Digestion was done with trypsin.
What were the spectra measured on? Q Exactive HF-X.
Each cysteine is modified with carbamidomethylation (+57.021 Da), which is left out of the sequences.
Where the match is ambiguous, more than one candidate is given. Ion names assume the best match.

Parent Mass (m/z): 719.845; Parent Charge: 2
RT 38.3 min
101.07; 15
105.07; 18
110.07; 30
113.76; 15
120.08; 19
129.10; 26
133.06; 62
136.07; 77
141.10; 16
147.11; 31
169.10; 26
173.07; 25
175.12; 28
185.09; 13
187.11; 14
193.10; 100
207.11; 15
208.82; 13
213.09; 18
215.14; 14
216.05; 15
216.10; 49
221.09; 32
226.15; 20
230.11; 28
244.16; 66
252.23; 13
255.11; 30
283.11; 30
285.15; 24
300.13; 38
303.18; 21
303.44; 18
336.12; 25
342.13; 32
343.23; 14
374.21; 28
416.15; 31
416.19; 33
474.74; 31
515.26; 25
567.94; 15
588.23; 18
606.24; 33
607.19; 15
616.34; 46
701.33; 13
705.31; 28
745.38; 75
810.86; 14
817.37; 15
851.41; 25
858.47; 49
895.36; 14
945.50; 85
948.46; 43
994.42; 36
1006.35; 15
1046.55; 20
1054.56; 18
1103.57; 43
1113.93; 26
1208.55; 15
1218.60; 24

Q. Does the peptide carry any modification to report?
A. No, there is none to report.

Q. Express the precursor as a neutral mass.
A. 1437.675 Da; that is (m/z − 1.00728) times 2.

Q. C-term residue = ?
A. It is arginine (R).

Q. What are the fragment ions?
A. 101.07: imm(Q) | 136.07: imm(Y) | 175.12: y(1) | 193.10: a(2) | 221.09: b(2) | 303.18: y(2) | 336.12: b(3) | 374.21: y(3) | 515.26: y(9)-17^2 | 616.34: y(5) | 745.38: y(6) | 858.47: y(7) | 945.50: y(8) | 1046.55: y(9) | 1103.57: y(10) | 1218.60: y(11)

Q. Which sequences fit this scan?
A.
  GYDGTSIEEIAQR (confidence 0.99)

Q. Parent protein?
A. Probable transcriptional regulatory protein (Probably TetR-family) (Rv1019, P96381, Mycobacterium tuberculosis), residues 22 to 34.

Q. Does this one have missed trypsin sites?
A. The peptide contains none.

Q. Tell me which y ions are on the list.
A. y1, y2, y3, y5, y6, y7, y8, y9, y10 and y11.